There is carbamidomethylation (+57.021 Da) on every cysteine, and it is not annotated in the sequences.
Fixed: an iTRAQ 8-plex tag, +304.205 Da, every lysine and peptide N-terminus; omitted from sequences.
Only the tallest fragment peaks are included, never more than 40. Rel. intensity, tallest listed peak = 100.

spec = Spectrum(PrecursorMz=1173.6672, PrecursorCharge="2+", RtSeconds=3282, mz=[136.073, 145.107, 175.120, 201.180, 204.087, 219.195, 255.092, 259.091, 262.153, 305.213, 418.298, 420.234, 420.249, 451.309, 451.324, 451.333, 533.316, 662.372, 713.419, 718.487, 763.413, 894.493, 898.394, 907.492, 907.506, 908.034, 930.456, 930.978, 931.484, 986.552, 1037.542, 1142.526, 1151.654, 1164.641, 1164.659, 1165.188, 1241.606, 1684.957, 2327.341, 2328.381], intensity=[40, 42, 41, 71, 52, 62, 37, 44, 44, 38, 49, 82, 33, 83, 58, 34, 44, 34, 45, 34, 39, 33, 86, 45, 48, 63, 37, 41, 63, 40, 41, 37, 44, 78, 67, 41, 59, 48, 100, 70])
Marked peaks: y1+ +R 175.120 | y2+ +S 262.153 | y15+ 1684.957 | y16++ +E 907.506 | b1+ +L 418.298 | b2+ +D 533.316 | b3+ +E 662.372 | b4+ +T 763.413 | b13++ 894.493 | b15++ +AL 986.552 | precursor-H2O++ 1164.659 | intact tag 305.213
Top candidate: LDETLTANRNEILALLSR [90%]
Chemical formula: C94[13C]7H176N29[15N]O33 | Precursor error: -1.0 ppm | Share of listed intensity explained: 26% | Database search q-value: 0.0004 | Order not fixed by the main ion series: L5-L13, A14-L15

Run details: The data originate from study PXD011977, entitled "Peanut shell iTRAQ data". Biological source: Arachis hypogaea. Experimental condition: run type: fraction series; material: shell; extract: high-pH reversed-phase peptide fraction; itraq channels: mixed treatment conditions. Protease for the digest: trypsin. Data were collected on TripleTOF 5600.